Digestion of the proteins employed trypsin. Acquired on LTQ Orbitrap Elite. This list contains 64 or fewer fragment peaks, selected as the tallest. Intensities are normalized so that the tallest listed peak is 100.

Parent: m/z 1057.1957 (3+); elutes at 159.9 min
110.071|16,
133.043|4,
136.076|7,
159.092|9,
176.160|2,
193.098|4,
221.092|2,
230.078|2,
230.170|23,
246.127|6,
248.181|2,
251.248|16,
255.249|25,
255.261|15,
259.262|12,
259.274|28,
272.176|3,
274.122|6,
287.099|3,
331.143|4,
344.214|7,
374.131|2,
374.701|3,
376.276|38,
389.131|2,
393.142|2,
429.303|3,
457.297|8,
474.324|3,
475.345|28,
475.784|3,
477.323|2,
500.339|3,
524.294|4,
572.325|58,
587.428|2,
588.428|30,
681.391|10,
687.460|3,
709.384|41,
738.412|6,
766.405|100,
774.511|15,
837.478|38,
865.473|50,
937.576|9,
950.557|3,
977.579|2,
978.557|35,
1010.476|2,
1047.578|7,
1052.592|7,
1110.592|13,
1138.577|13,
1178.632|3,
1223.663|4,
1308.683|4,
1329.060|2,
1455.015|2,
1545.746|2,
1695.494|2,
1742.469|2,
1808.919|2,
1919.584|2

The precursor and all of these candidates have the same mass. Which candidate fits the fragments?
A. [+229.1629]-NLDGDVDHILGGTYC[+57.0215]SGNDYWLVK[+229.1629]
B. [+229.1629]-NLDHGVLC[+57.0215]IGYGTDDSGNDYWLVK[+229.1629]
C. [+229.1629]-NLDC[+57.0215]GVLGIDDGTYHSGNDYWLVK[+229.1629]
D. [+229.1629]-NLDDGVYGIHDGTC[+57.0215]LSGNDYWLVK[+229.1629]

The answer is B, [+229.1629]-NLDHGVLC[+57.0215]IGYGTDDSGNDYWLVK[+229.1629]. The b and y ions that match come to 10 for A, 15 for B, 10 for C and 10 for D.

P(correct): 99%
Annotated peaks:
mz,ion
110.071,H immonium
133.043,C(cam) immonium
136.076,Y immonium
159.092,W immonium
193.098,GY-CO internal
221.092,GY internal
230.078,ND internal
230.170,tag ion
246.127,LC[+57.0215]-CO internal
274.122,LC[+57.0215] internal
287.099,GND internal
331.143,C[+57.0215]IG internal
344.214,b1+
374.131,DSGN internal
374.701,b5-H2O++
376.276,y1+
389.131,GTDD internal
393.142,NDY internal
429.303,a2+
457.297,b2+
475.345,y2+
572.325,b3+
588.428,y3+
681.391,a4+
709.384,b4+
738.412,a5+
766.405,b5+
774.511,y4+
837.478,a6+
865.473,b6+
937.576,y5+
950.557,a7+
978.557,b7+
1052.592,y6+
1223.663,y8+
1308.683,b10+